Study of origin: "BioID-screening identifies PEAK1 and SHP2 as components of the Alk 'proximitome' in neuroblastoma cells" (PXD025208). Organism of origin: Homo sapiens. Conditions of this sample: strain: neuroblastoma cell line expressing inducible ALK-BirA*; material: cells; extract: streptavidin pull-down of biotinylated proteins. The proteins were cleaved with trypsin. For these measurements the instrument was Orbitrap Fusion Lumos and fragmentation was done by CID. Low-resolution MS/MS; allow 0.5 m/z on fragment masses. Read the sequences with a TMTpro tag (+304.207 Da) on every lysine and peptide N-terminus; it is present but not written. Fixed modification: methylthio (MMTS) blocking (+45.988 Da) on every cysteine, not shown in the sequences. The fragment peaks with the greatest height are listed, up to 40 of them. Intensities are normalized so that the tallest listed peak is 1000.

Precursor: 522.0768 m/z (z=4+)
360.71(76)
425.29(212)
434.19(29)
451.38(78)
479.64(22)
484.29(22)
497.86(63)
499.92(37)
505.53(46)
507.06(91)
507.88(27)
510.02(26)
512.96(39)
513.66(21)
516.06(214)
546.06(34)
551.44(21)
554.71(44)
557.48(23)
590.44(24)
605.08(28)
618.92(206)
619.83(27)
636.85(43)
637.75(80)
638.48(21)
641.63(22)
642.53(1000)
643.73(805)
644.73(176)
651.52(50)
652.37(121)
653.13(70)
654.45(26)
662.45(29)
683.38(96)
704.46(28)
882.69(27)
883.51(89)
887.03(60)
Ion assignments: y_4++ (425.29) | b_5++ (618.92) | b_6++ (683.38) | b_8+++ (637.75) | b_1 (434.19) | y_2-NH3 (590.44)
What it could be:
#1 EKQIEELKR - high, 98%
Chemical formula: C74[13C]21H164N18[15N]6O26; Monoisotopic mass: 2084.2775 Da; Cleavages seen: 4 of 8; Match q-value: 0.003; Protein: Myocardin-related transcription factor B (MRTFB, Q9ULH7); Organism: Homo sapiens; Neutral mass: 2084.278 Da; Stretches of unproven order: K2-E5, L7-K8